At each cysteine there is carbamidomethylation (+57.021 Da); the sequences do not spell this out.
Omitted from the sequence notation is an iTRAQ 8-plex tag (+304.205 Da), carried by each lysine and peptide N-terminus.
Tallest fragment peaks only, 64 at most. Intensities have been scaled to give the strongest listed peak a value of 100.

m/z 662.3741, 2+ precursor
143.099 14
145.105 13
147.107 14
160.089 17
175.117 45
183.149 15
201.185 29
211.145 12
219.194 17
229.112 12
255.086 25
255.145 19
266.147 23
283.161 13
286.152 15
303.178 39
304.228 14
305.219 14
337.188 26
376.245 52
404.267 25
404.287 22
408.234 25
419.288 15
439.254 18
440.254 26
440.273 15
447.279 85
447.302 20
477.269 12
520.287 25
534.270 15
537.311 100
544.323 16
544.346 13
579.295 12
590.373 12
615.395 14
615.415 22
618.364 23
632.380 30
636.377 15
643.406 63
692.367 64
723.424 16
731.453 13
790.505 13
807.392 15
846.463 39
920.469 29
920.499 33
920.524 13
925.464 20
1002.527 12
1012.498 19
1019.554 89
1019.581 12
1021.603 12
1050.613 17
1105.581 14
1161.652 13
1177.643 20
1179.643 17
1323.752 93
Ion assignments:
- 1323.752: precursor
- 692.367: y_5
- 175.117: y_1
- 303.178: y_2
- 632.380: b_3
- 920.469: y_7
- 404.287: b_1
- 286.152: y_2-NH3
- 807.392: y_6
- 579.295: y_4
- 1021.603: b_6
Match: VLDIFEQR
Conf.: 90%
Modifications: only the fixed ones
Theoretical neutral mass: 1322.7501 Da
Precursor error: -12.4 ppm
Cleavages seen: 6 of 7
From protein: Rho guanine nucleotide exchange factor 40 (Arhgef40, Q3UPH7)
Observed mass: 1322.734 Da
Order not fixed by the main ion series: F5-E6

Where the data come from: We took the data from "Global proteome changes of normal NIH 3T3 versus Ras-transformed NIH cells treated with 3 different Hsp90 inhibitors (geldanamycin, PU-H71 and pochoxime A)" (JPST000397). Source species: Mus musculus. Sample conditions: material: cultured fibroblast cells; time: 24 h treatment; medium: DMEM with 10% fetal bovine serum; mixed in run: normal NIH-3T3 and Ras-transformed NIH-3T3 cells treated with vehicle (DMSO), geldanamycin, PU-H71 or pochoxime A. enzyme=trypsin. Instrument | TripleTOF 5600.